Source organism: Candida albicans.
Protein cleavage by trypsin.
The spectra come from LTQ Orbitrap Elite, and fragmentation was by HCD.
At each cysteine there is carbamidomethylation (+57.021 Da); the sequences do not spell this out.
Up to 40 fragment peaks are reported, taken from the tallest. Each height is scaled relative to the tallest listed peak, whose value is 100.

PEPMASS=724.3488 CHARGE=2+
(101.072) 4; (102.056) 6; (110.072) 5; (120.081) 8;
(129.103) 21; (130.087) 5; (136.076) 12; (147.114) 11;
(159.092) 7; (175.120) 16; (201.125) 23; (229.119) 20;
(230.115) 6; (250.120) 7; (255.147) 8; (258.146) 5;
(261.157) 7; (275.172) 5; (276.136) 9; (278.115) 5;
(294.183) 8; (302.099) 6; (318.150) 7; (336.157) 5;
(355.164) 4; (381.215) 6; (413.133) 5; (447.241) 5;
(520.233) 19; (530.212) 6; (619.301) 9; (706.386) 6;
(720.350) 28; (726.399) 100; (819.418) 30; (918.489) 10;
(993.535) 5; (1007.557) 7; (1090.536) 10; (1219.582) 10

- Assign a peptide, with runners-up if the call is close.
  #1 VEEGDVVTVGQCR	very high

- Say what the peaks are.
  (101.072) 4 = Imm-Q; (102.056) 6 = Imm-E; (110.072) 5 = unknown; (120.081) 8 = unknown;
(129.103) 21 = unknown; (130.087) 5 = unknown; (136.076) 12 = unknown; (147.114) 11 = unknown;
(159.092) 7 = unknown; (175.120) 16 = y1; (201.125) 23 = a2; (229.119) 20 = b2;
(230.115) 6 = unknown; (250.120) 7 = unknown; (255.147) 8 = unknown; (258.146) 5 = internal TVG;
(261.157) 7 = unknown; (275.172) 5 = unknown; (276.136) 9 = unknown; (278.115) 5 = unknown;
(294.183) 8 = unknown; (302.099) 6 = internal EGD; (318.150) 7 = unknown; (336.157) 5 = unknown;
(355.164) 4 = unknown; (381.215) 6 = unknown; (413.133) 5 = unknown; (447.241) 5 = unknown;
(520.233) 19 = y4; (530.212) 6 = b5; (619.301) 9 = y5; (706.386) 6 = unknown;
(720.350) 28 = y6; (726.399) 100 = unknown; (819.418) 30 = y7; (918.489) 10 = y8;
(993.535) 5 = unknown; (1007.557) 7 = unknown; (1090.536) 10 = y10; (1219.582) 10 = y11

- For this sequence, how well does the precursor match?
  Error in ppm: +4.0 (calculated m/z 724.3459).

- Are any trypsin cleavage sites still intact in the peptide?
  No.

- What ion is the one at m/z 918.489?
  m/z 918.489, ion y8, the last 8 residues (VVTVGQCR), charge 1+.

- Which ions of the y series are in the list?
  y1, y4, y5, y6, y7, y8, y10 and y11.